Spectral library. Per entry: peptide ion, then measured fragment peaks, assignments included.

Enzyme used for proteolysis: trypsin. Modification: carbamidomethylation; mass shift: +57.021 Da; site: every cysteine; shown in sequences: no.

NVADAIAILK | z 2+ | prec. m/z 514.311
72.082  311 = Imm-V,
74.061  54,
84.045  74,
84.081  103 = Imm-K-NH3,
86.097  717 = Imm-L/I,
87.056  46 = a1,
88.040  135 = Imm-D,
101.071  47,
102.056  48,
104.053  58,
110.072  87,
120.081  224,
127.087  42,
129.102  185 = y1-H2O,
130.065  27,
130.086  53 = y1-NH3,
136.076  174,
141.102  88,
143.118  45 = VA-CO internal,
147.113  114 = y1,
157.134  72 = AI-CO internal,
159.092  36,
169.097  147,
171.113  32 = VA internal,
173.129  43,
175.087  28,
175.119  71,
183.149  36,
185.129  55 = AI internal,
185.165  47,
186.124  1000 = a2,
187.107  45,
199.180  39,
200.139  54,
201.124  64,
213.160  35,
214.119  276 = b2,
215.140  25,
229.117  38,
233.165  53,
244.166  40,
249.160  42,
258.108  31 = ADA internal,
260.196  63 = y2,
284.172  34,
285.158  38 = b3,
288.203  58,
300.156  28 = DAI internal,
302.334  26,
371.192  78 = ADAI internal,
373.281  49 = y3,
442.230  126,
444.317  70 = y4,
462.287  30,
474.220  38,
484.279  33,
528.292  30,
555.317  76,
628.439  61 = y6,
657.829  57,
743.466  95 = y7,
766.375  36,
814.503  355 = y8,
923.570  26
Certainty: 0.99

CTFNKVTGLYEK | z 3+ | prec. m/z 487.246
102.055  200 = Imm-E,
110.071  152,
120.081  1000 = Imm-F,
129.102  988 = y1-H2O,
130.086  312 = y1-NH3,
133.043  556 = a1,
136.076  781 = Imm-Y,
143.118  143,
147.113  504 = y1,
157.133  145,
171.075  170,
173.092  148,
173.128  220,
175.119  538,
185.128  148,
185.165  148,
187.071  129,
187.108  410,
187.144  312,
197.128  220,
199.180  609,
200.139  222,
201.123  319,
215.102  316,
215.139  144,
221.127  152,
223.107  251,
226.118  162,
227.175  194,
234.090  232 = a2,
237.123  295,
240.133  122,
258.144  164 = y2-H2O,
262.085  182 = b2,
272.164  134,
276.155  221 = y2,
317.635  127 = b5-NH3^2,
360.235  431,
364.709  142,
374.691  209,
439.216  302 = y3,
456.214  161,
473.321  197,
500.179  142,
507.260  149,
531.312  161,
536.280  138,
558.337  179,
588.345  245,
599.821  125 = y10^2,
609.325  421 = y5,
645.349  217,
646.354  269,
659.386  362,
660.377  147,
665.322  158,
710.371  674 = y6,
728.414  153,
744.420  360,
745.422  664,
747.428  262,
748.380  127,
758.455  207,
809.434  143 = y7
Certainty: 0.99

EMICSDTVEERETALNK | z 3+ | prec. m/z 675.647
147.112  111 = y1,
167.081  178,
173.127  22,
183.112  57,
185.092  254,
189.086  57 = DT-CO internal,
199.180  131,
200.139  93 = LN-CO internal,
204.133  33,
217.081  25 = DT internal,
217.135  47,
226.118  73,
228.134  128 = LN internal,
233.095  434 = a2,
243.079  89 = b2-H2O,
244.128  32 = y2-NH3,
261.090  334 = b2,
261.155  205 = y2,
274.121  68 = IC internal,
299.170  61 = ALN internal,
305.181  53,
328.168  63,
356.161  65 = b3-H2O,
363.095  30 = CSD internal,
374.239  56 = y3,
445.275  50 = y4,
464.143  23 = CSDT internal,
480.758  27 = y8^2,
545.275  64 = y9^2,
551.253  32 = y14^3,
562.343  25,
594.811  29 = y10^2,
645.337  211 = y11^2,
702.852  161 = y12^2,
737.360  30 = y13-H2O^2,
746.366  702 = y13^2,
746.727  25,
817.377  28 = y14-H2O^2,
817.868  121 = y14-NH3^2,
826.382  1000 = y14^2,
827.901  23,
828.439  52,
837.414  27,
853.549  57,
882.921  431 = y15^2,
944.479  56,
948.440  22 = y16^2,
960.506  46 = y8,
981.613  84,
1029.513  25,
1052.651  71,
1089.544  60 = y9,
1090.530  49,
1123.677  83,
1124.506  123,
1231.547  41,
1232.585  28,
1278.509  33,
1289.651  27 = y11,
1345.620  25,
1391.608  103,
1491.721  26 = y13,
1505.657  30,
1506.636  65
Certainty: 0.99

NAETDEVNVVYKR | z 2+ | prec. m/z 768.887
110.071  190,
119.082  162,
120.081  104,
126.055  53,
129.102  549,
129.112  50 = Imm-R,
130.086  64,
136.076  130 = Imm-Y,
141.065  123,
147.113  201,
158.092  677 = a2,
169.061  130 = b2-NH3,
175.119  475 = y1,
186.087  826 = b2,
195.076  132,
201.087  52 = AE internal,
204.087  55,
213.086  56,
230.113  780,
240.134  61,
244.165  117,
261.155  59,
298.104  128 = b3-NH3,
303.212  154 = y2,
315.129  550 = b3,
329.182  162,
398.207  51,
416.175  52 = b4,
431.261  58,
466.277  396 = y3,
558.322  108,
565.346  284 = y4,
611.827  155 = y10^2,
655.818  131,
660.248  85 = b6,
664.415  125 = y5,
667.344  112 = y11-H2O^2,
667.866  95,
676.349  257 = y11^2,
696.822  52,
711.864  180 = y12^2,
712.364  196 = y12^2 iso1,
716.854  124,
719.364  53,
730.344  56,
751.362  124,
759.357  125,
759.875  307 = precursor-H2O^2,
760.374  434 = precursor-NH3^2,
778.457  642 = y6,
806.394  55,
877.532  377 = y7,
893.400  129,
978.461  60,
1006.574  378 = y8,
1022.442  248,
1121.594  561 = y9,
1208.526  260,
1209.549  126,
1222.642  1000 = y10,
1307.597  229,
1308.625  127,
1333.678  64 = y11-H2O,
1351.687  452 = y11
Certainty: 0.99